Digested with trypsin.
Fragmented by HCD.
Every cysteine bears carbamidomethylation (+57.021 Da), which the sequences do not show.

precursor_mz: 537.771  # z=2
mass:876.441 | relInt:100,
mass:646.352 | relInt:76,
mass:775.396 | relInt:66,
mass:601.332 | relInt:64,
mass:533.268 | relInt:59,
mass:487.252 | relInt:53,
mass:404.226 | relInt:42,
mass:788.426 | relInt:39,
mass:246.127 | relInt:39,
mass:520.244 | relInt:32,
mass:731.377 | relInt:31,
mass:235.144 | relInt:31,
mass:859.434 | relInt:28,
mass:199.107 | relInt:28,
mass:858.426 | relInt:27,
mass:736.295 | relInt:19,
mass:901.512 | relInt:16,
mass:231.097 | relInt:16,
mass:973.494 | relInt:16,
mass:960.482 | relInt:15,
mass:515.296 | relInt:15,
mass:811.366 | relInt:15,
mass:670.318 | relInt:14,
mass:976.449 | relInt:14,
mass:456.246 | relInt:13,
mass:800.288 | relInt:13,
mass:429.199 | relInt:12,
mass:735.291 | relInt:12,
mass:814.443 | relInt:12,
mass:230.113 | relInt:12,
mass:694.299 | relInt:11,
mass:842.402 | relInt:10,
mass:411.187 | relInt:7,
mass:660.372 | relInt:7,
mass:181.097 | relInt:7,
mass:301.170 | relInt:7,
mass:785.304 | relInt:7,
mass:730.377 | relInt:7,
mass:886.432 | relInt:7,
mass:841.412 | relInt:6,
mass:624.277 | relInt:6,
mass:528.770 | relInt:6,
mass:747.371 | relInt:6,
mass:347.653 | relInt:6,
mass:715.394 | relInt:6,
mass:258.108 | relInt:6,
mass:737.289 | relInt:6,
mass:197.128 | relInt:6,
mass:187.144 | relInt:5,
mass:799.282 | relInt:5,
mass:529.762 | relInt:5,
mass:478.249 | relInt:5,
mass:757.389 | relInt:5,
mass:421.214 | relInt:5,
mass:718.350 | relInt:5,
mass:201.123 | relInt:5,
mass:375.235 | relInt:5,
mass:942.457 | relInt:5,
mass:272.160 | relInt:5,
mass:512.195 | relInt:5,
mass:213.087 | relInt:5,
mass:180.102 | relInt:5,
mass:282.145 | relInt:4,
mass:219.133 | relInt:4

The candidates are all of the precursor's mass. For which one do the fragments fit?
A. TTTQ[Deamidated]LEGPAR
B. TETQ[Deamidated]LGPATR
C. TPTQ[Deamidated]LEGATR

Final answer: C, TPTQ[Deamidated]LEGATR. Matched b and y fragment ions: 2 for A, 3 for B and 9 for C.

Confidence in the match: very strong
Peaks accounted for: {"b2-H2O+": 181.097, "b2+": 199.107, "internal-TQ[Deamidated]-H2O": 213.087, "internal-GAT": 230.113, "internal-TQ[Deamidated]": 231.097, "internal-EGA": 258.108, "a3+": 272.160, "b3-H2O+": 282.145, "y4+": 404.226, "b4-H2O+": 411.187, "b4+": 429.199, "y9-H2O++": 478.249, "y9++": 487.252, "prec-H2O++": 528.770, "y5+": 533.268, "y6+": 646.352, "y7-H2O+": 757.389, "y7+": 775.396, "y8-H2O+": 858.426, "y8-H2O+ isotope": 859.434, "y8+": 876.441, "y9+": 973.494}